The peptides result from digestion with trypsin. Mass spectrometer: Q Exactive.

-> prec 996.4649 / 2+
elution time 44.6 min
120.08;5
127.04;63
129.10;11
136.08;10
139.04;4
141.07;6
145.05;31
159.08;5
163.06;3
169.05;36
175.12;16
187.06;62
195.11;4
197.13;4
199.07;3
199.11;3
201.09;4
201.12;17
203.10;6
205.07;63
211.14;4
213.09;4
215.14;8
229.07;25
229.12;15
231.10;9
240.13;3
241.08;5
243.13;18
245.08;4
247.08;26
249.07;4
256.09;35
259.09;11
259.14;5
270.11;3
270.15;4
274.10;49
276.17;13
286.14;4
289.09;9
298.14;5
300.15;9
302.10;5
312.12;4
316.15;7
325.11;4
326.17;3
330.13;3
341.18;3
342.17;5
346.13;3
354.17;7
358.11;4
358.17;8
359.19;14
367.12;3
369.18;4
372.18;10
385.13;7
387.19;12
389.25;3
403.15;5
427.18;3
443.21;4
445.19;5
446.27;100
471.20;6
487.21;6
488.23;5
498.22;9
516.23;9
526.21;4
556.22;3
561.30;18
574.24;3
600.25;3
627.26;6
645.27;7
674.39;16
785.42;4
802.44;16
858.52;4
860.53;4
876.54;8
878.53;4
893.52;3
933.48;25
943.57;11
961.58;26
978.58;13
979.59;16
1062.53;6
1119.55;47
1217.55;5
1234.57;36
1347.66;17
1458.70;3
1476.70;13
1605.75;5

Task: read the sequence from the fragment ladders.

The precursor at m/z 996.4649 with charge 2+ has a neutral mass of 1990.915 Da.

In the y series, reading runs from the C-terminus and begins at water plus a proton (19.018):
y1 175.12: +156.10 = R
y2 276.17: +101.05 = T
y3 389.25: +113.08 = L/I
y4 446.27: +57.02 = G
y5 561.30: +115.03 = D
y6 674.39: +113.09 = L/I
y7 802.44: +128.05 = Q
y8 933.48: +131.04 = M
y9 1062.53: +129.05 = E
y10 1119.55: +57.02 = G
y11 1234.57: +115.02 = D
y12 1347.66: +113.09 = L/I
y13 1476.70: +129.04 = E
y14 1605.75: +129.05 = E
Step from the final y ion to the whole peptide (MH+): 386.17 = a gap of unknown composition

Here is the b series, read from the N-terminus and starting from a proton (1.007):
b2 159.08: +158.07 = maybe A + S, or G + T; order not shown
b3 274.10: +115.02 = D
b4 387.19: +113.09 = L/I
b5 516.23: +129.04 = E
b6 645.27: +129.04 = E

So far the sequence reads {158.07}DLEELDGEMQLDGLTR, with masses in place of the unread parts. Leu and Ile weigh the same, so both are written L.

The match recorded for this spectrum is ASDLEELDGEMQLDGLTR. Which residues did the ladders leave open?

- AS: calculated 158.069, observed 158.07
Peptide mass: 1990.915 Da (calculated).

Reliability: secure
Annotation: b2-H2O 141.07, b2 159.08, y1 175.12, internal LT-H2O 197.13, internal DL-CO 201.12, internal LT 215.14, internal DL 229.12, internal EE-CO 231.10, internal EE-H2O 241.08, internal LE 243.13, b3-H2O 256.09, internal EE 259.09, y2-NH3 259.14, b3 274.10, y2 276.17, internal LDG 286.14, internal SDL-H2O 298.14, internal DGE 302.10, internal SDL 316.15, internal LEE-H2O 354.17, a4 359.19, b4-H2O 369.18, internal LEE 372.18, b4 387.19, y3 389.25, internal SDLE 445.19, y4 446.27, internal DLEE 487.21, a5 488.23, b5-H2O 498.22, b5 516.23, y5 561.30, b6-H2O 627.26, b6 645.27, y6 674.39, y7-NH3 785.42, y7 802.44, y8 933.48, y9 1062.53, y10 1119.55, y11-NH3 1217.55, y11 1234.57, y12 1347.66, y13-H2O 1458.70, y13 1476.70, y14 1605.75